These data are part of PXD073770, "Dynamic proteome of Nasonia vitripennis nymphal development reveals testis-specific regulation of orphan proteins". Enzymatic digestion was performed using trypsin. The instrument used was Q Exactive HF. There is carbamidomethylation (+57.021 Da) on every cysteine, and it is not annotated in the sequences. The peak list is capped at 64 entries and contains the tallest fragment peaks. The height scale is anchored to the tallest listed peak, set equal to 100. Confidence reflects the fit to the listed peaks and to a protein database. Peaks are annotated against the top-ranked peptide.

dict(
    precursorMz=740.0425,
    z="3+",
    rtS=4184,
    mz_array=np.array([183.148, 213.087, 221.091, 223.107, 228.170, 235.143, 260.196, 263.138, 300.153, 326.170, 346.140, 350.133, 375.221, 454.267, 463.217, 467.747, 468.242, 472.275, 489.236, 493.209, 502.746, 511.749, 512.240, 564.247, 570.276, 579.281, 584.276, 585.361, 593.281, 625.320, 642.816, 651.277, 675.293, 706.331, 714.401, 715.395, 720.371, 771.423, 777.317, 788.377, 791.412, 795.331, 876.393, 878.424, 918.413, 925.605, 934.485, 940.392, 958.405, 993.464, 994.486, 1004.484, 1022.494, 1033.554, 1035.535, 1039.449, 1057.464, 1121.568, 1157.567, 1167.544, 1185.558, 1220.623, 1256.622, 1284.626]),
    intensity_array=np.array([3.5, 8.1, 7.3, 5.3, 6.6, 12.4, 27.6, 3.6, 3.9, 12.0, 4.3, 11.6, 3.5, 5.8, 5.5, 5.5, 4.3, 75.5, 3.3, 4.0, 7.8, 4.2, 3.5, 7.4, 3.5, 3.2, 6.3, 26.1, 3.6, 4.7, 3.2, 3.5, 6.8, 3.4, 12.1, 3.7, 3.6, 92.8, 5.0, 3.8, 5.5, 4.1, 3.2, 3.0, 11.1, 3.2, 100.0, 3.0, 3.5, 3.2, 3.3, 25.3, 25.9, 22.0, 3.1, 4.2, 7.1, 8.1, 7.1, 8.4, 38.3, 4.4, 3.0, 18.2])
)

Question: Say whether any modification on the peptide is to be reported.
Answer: Yes, it is modified: oxidation on M5.

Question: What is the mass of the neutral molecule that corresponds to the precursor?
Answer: (m/z − 1.00728) × 3 = 2217.106 Da.

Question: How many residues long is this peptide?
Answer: The peptide is 20 residues long.

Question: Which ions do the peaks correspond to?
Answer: {"260.20": "y2 +LK", "375.22": "y3 +D", "472.28": "y4 +P", "585.36": "y5 +L", "714.40": "y6 +E", "771.42": "y7 +G", "934.49": "y8 +Y", "467.75": "y8++", "1033.55": "y9 +V", "228.17": "b2 +KV", "720.37": "b6", "791.41": "b7 +A", "1022.49": "b10 +SGS", "511.75": "b10++", "1185.56": "b11 +Y", "593.28": "b11++", "1284.63": "b12 +V", "642.82": "b12++", "454.27": "y4-H2O", "1004.48": "b10-H2O", "502.75": "b10-H2O++", "1167.54": "b11-H2O", "584.28": "b11-H2O++", "1220.62": "b12-CH4SO", "1157.57": "a11", "213.09": "internal PD", "221.09": "internal YG", "235.14": "internal YV-CO", "263.14": "internal YV", "300.15": "internal GEL", "326.17": "internal LPD", "346.14": "internal PTM[Oxidation]", "350.13": "internal YGE", "463.22": "internal YGEL", "493.21": "internal PTM[Oxidation]F", "564.25": "internal PTM[Oxidation]FA", "651.28": "internal PTM[Oxidation]FAS"}

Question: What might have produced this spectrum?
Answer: KVPTM[Oxidation]FASGSYVYGELPDLK
Confidence: firm

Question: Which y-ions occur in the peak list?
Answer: y2, y3, y4, y5, y6, y7, y8 and y9.

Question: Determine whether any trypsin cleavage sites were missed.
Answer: Yes; the enzyme missed 1, after K1.